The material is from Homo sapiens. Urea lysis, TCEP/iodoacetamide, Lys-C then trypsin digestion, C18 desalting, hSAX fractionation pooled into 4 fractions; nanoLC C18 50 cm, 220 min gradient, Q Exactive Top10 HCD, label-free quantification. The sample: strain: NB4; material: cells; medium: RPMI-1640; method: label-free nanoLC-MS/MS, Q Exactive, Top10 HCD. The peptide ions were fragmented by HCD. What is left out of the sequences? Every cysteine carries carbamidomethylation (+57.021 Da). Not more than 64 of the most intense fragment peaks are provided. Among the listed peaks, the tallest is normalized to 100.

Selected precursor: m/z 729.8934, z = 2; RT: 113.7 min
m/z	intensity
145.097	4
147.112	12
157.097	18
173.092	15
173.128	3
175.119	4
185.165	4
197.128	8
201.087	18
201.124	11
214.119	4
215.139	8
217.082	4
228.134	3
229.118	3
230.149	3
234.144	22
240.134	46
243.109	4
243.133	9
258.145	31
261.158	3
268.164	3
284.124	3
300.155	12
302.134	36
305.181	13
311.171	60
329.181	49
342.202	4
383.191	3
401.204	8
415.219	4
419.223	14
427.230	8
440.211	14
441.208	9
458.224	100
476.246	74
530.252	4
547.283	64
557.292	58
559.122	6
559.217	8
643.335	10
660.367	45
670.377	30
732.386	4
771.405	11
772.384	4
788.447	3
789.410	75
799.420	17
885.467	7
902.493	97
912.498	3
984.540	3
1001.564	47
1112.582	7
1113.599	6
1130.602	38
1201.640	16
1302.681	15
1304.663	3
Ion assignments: internal TA-CO at 145.097 | y1 at 147.112 | b1 at 157.097 | internal TA at 173.092 | internal AE at 201.087 | internal EV-CO at 201.124 | internal LE-CO at 215.139 | internal EV at 229.118 | a2 at 230.149 | y2 at 234.144 | b2-H2O at 240.134 | internal AGN at 243.109 | internal LE at 243.133 | b2 at 258.145 | internal TAE-H2O at 284.124 | internal AEV at 300.155 | internal TAE at 302.134 | y3 at 305.181 | b3-H2O at 311.171 | b3 at 329.181 | internal EVL at 342.202 | internal TAEV at 401.204 | y4 at 419.223 | b4-H2O at 440.211 | b4 at 458.224 | y5 at 476.246 | y6-NH3 at 530.252 | y6 at 547.283 | b5 at 557.292 | y7-NH3 at 643.335 | y7 at 660.367 | b6 at 670.377 | y8-H2O at 771.405 | y8-NH3 at 772.384 | y8 at 789.410 | b7 at 799.420 | y9-NH3 at 885.467 | y9 at 902.493 | b8 at 912.498 | y10-NH3 at 984.540 | y10 at 1001.564 | y11 at 1130.602 | y12 at 1201.640 | y13 at 1302.681
Proposed peptide: [Carbamyl]-LTAEVLELAGNASK
Confidence in the match: 99%
PTMs: carbamylation on the N-terminus
Bond coverage: 13 of 13
Stretches of unproven order: none